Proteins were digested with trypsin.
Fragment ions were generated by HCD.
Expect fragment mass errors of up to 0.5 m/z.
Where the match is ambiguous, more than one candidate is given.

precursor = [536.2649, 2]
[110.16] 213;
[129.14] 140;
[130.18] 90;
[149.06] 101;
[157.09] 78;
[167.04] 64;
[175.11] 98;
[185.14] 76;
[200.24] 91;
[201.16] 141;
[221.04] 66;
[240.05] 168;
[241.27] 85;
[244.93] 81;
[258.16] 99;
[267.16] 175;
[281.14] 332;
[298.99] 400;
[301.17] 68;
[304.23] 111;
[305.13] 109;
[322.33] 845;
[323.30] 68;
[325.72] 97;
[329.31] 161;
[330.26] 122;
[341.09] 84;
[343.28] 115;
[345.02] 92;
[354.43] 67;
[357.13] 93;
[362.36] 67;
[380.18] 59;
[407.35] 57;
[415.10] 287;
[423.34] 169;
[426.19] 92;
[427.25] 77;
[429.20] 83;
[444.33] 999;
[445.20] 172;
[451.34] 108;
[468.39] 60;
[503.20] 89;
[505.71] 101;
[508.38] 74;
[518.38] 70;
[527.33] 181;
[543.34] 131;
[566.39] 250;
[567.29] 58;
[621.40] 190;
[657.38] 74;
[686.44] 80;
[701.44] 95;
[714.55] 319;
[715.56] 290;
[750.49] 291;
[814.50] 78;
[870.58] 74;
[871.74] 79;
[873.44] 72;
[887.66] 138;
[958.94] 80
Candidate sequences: {"SPHEIADFR": "99%"}
Elemental formula: C47H70N14O15 | Calculated mass: 1070.5145 Da | Precursor mass error: +0.7 ppm | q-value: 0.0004 | Source protein: CHAD domain-containing protein (DR_2614, Q9RR82) | Position in protein: 94-102 | Neutral mass: 1070.515 Da | Order taken from the database: S1-P2, H3-E4, A6-D7
Fragment ions:
[110.16] 213 imm. H;
[129.14] 140 ?;
[130.18] 90 ?;
[149.06] 101 ?;
[157.09] 78 ?;
[167.04] 64 ?;
[175.11] 98 y1;
[185.14] 76 b2;
[200.24] 91 ?;
[201.16] 141 ?;
[221.04] 66 ?;
[240.05] 168 ?;
[241.27] 85 ?;
[244.93] 81 ?;
[258.16] 99 ?;
[267.16] 175 ?;
[281.14] 332 ?;
[298.99] 400 ?;
[301.17] 68 ?;
[304.23] 111 b3-18;
[305.13] 109 ?;
[322.33] 845 y2;
[323.30] 68 ?;
[325.72] 97 ?;
[329.31] 161 ?;
[330.26] 122 ?;
[341.09] 84 ?;
[343.28] 115 ?;
[345.02] 92 ?;
[354.43] 67 ?;
[357.13] 93 ?;
[362.36] 67 ?;
[380.18] 59 ?;
[407.35] 57 ?;
[415.10] 287 ?;
[423.34] 169 a4;
[426.19] 92 ?;
[427.25] 77 ?;
[429.20] 83 ?;
[444.33] 999 y7(2+);
[445.20] 172 ?;
[451.34] 108 b4;
[468.39] 60 ?;
[503.20] 89 ?;
[505.71] 101 ?;
[508.38] 74 y4;
[518.38] 70 ?;
[527.33] 181 precursor-18(2+);
[543.34] 131 ?;
[566.39] 250 ?;
[567.29] 58 ?;
[621.40] 190 y5;
[657.38] 74 ?;
[686.44] 80 ?;
[701.44] 95 ?;
[714.55] 319 ?;
[715.56] 290 ?;
[750.49] 291 y6 or b7;
[814.50] 78 ?;
[870.58] 74 y7-17;
[871.74] 79 ?;
[873.44] 72 ?;
[887.66] 138 y7;
[958.94] 80 ?